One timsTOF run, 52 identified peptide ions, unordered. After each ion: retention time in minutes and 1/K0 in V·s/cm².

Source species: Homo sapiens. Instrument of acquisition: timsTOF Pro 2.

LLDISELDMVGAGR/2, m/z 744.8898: 85.6 min, 1/K0 1.018
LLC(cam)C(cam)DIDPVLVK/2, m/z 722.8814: 74.1 min, 1/K0 1.040
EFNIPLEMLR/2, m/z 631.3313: 88.6 min, 1/K0 0.938
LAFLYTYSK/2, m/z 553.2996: 67.7 min, 1/K0 0.898
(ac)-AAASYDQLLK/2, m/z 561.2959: 72.8 min, 1/K0 0.935
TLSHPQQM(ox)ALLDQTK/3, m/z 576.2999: 41.2 min, 1/K0 0.835
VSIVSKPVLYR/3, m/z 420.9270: 52.1 min, 1/K0 0.781
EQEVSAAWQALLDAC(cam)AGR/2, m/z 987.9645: 89.2 min, 1/K0 1.157
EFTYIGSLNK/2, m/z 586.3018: 60.4 min, 1/K0 0.918
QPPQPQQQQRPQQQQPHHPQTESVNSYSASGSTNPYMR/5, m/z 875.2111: 40.4 min, 1/K0 1.078
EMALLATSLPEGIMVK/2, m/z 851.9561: 91.8 min, 1/K0 1.125
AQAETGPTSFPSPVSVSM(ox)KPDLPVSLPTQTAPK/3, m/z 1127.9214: 81.5 min, 1/K0 1.117
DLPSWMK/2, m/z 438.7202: 65.1 min, 1/K0 0.809
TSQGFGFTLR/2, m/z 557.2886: 62.9 min, 1/K0 0.905
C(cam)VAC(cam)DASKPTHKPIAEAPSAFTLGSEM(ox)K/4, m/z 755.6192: 52.0 min, 1/K0 1.046
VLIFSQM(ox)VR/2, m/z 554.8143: 60.9 min, 1/K0 0.911
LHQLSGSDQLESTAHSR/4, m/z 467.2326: 34.6 min, 1/K0 0.817
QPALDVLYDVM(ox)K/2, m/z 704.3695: 73.8 min, 1/K0 1.004
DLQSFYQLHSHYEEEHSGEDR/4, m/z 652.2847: 55.1 min, 1/K0 0.911
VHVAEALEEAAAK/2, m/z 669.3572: 50.1 min, 1/K0 0.978
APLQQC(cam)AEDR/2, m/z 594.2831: 31.9 min, 1/K0 0.936
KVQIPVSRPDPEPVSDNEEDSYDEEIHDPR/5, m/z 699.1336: 58.1 min, 1/K0 0.983
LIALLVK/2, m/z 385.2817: 66.3 min, 1/K0 0.772
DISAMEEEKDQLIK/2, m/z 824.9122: 61.0 min, 1/K0 1.098
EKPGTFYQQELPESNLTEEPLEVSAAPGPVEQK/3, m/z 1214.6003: 79.2 min, 1/K0 1.140
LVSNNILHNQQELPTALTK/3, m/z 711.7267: 65.4 min, 1/K0 0.908
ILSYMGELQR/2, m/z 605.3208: 61.8 min, 1/K0 0.945
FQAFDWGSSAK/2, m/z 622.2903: 65.1 min, 1/K0 0.956
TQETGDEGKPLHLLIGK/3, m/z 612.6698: 55.7 min, 1/K0 0.890
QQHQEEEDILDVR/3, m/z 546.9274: 50.0 min, 1/K0 0.824
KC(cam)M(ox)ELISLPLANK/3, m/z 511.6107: 63.9 min, 1/K0 0.828
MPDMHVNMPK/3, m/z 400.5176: 52.0 min, 1/K0 0.775
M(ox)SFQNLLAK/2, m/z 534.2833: 58.5 min, 1/K0 0.931
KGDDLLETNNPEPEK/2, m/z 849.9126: 42.1 min, 1/K0 1.069
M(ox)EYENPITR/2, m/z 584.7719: 42.2 min, 1/K0 0.931
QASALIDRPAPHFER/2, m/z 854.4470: 45.7 min, 1/K0 1.135
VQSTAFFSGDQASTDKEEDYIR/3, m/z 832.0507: 62.2 min, 1/K0 0.974
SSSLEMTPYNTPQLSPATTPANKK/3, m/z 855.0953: 61.1 min, 1/K0 1.018
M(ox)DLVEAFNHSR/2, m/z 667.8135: 51.5 min, 1/K0 1.004
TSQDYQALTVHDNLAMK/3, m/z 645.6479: 57.7 min, 1/K0 0.943
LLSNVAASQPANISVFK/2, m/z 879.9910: 73.3 min, 1/K0 1.128
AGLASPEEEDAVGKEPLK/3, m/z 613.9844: 52.3 min, 1/K0 0.952
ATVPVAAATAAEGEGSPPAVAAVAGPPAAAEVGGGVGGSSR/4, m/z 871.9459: 78.1 min, 1/K0 1.167
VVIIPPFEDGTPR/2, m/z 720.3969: 76.9 min, 1/K0 1.008
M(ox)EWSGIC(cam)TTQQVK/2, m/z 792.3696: 52.1 min, 1/K0 1.048
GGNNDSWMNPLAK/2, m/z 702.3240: 62.6 min, 1/K0 1.005
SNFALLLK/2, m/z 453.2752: 68.6 min, 1/K0 0.824
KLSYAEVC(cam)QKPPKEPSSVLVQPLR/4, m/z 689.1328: 58.9 min, 1/K0 0.995
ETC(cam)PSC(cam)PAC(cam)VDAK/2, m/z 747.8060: 34.0 min, 1/K0 1.010
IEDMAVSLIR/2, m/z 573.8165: 69.4 min, 1/K0 0.899
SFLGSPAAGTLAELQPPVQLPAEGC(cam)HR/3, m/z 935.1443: 88.0 min, 1/K0 1.020
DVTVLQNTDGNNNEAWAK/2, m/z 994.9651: 61.3 min, 1/K0 1.155